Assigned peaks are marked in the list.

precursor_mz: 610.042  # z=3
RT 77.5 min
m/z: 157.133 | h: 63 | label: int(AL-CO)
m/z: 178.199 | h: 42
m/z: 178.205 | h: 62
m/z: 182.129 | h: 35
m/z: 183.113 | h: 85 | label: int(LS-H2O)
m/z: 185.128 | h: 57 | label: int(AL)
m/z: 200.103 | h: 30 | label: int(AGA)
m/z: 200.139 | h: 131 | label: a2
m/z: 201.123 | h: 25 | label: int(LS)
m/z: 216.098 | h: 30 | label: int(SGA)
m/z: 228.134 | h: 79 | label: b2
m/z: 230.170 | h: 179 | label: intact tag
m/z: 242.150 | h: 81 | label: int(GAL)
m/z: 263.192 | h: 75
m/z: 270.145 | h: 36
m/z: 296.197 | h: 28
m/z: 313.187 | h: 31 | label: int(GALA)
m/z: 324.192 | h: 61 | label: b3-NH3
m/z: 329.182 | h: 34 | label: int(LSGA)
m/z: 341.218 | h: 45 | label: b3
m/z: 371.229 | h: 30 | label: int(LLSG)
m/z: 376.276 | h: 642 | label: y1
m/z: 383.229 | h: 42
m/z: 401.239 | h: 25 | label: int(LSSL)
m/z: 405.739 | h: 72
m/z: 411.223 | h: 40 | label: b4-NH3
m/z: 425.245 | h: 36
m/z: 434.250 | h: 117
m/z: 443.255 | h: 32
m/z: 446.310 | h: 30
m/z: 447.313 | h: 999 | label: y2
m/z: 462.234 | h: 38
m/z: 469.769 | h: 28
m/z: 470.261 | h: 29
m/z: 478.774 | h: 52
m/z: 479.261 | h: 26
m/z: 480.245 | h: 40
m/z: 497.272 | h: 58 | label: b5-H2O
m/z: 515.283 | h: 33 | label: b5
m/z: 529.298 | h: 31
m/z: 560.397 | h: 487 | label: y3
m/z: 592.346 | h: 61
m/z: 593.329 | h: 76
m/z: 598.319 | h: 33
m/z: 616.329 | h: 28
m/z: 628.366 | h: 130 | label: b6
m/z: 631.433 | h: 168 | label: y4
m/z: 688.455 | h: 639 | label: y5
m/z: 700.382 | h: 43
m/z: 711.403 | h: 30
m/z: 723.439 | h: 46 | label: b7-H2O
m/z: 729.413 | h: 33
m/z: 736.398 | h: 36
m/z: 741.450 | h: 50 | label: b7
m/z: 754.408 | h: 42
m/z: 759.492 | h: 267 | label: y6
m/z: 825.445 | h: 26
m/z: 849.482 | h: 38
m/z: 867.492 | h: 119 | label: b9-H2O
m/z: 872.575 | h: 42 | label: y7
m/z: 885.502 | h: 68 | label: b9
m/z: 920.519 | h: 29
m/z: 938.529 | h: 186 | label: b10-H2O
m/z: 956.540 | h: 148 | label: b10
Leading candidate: QVLSSLLSGALAGALAK(+229.16) [confident]
Molecular formula: C79[13C]4H147N20[15N]O24; Theoretical neutral mass: 1827.1032 Da; Share of listed intensity explained: 79%; Bonds covered: 13 of 16; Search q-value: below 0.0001; From protein: Mitochondrial coenzyme A transporter SLC25A42 (Slc25a42, Q8R0Y8); Protein's organism: Mus musculus; Order not shown by the fragments: Q1-V2, S8-G9

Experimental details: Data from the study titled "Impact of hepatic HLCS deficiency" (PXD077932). Derived from Mus musculus. Conditions of this sample: run type: fraction series; material: liver; genotype: Hlcs floxed; time: 24 h fasted; tmt mix: eGFP-injected control and iCre-injected Hlcs liver knockout; fraction: 24. Proteins were subjected to digestion with trypsin. Instrument and fragmentation method: Orbitrap Fusion Lumos, HCD.